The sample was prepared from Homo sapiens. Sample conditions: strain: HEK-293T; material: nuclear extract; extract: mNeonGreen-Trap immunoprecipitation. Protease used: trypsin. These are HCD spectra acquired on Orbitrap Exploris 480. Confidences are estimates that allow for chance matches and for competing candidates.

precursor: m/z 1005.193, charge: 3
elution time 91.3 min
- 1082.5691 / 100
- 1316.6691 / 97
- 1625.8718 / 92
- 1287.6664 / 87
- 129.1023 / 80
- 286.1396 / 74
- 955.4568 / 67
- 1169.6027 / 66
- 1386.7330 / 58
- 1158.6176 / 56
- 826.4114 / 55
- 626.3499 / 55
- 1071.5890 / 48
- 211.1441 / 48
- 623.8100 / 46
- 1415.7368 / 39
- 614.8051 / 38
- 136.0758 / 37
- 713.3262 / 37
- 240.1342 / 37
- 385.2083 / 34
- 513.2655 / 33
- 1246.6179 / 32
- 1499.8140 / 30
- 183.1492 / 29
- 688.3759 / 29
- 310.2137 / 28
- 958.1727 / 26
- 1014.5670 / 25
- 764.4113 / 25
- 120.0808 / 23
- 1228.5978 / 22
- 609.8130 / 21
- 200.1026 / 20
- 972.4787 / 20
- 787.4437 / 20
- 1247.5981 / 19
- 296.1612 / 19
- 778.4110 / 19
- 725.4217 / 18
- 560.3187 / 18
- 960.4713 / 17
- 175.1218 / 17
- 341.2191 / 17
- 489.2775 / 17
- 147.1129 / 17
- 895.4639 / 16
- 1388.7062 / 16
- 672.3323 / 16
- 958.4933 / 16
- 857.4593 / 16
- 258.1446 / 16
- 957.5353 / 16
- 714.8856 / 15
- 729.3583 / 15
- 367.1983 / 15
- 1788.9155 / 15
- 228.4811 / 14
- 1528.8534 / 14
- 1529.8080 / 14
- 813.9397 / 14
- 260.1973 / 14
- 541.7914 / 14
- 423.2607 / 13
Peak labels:
ion	m/z
y1	147.1129
y2	260.1973
y3	423.2607
y7	857.4593
y9	1082.5691
y9(2+)	541.7914
y10	1169.6027
y11	1316.6691
y12	1415.7368
y14	1625.8718
b3	240.1342
y1-H2O	129.1023
int PPT	296.1612
int PLV	310.2137
int APPT	367.1983
Imm-F	120.0808
Imm-Y	136.0758
Candidate sequences:
1. AAPPTAGSMAIEKYPLVFSPQMVGFYIK	90%
Chemical formula: C142H217N31O37S2
Monoisotopic mass: 3012.5493 Da
Cleavages seen: 10 of 27
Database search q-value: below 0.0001
Organism: Homo sapiens
Measured neutral mass: 3012.557 Da